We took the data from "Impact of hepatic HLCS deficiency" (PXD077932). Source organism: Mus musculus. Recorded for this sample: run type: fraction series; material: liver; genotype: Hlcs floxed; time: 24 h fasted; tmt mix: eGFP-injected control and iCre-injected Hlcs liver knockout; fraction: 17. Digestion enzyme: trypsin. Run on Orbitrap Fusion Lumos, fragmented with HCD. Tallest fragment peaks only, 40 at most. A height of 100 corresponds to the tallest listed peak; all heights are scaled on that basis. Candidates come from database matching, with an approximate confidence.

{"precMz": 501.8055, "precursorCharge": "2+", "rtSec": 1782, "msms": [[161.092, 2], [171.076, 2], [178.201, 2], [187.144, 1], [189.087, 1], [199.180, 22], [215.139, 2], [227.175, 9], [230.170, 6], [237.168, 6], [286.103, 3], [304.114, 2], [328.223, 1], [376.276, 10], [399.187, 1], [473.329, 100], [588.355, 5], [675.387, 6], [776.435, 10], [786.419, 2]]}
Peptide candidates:
1) LLTSDPK[TMT6plex] | 99%
Modifications: a TMT 6/10/11-plex tag on K7; Formula: C42[13C]4H80N9[15N]O14; Bonds covered: 5 of 6; Species: Mus musculus
Labelled peaks:
* 376.276 = y1 +K[TMT6plex]
* 473.329 = y2 +P
* 588.355 = y3 +D
* 675.387 = y4 +S
* 776.435 = y5 +T
* 227.175 = b2 +LL
* 328.223 = b3 +T
* 199.180 = a2
* 161.092 = int. TS-CO
* 171.076 = int. TS-H2O
* 187.144 = int. LT-CO
* 189.087 = int. TS
* 215.139 = int. LT
* 286.103 = int. TSD-H2O
* 304.114 = int. TSD
* 230.170 = whole tag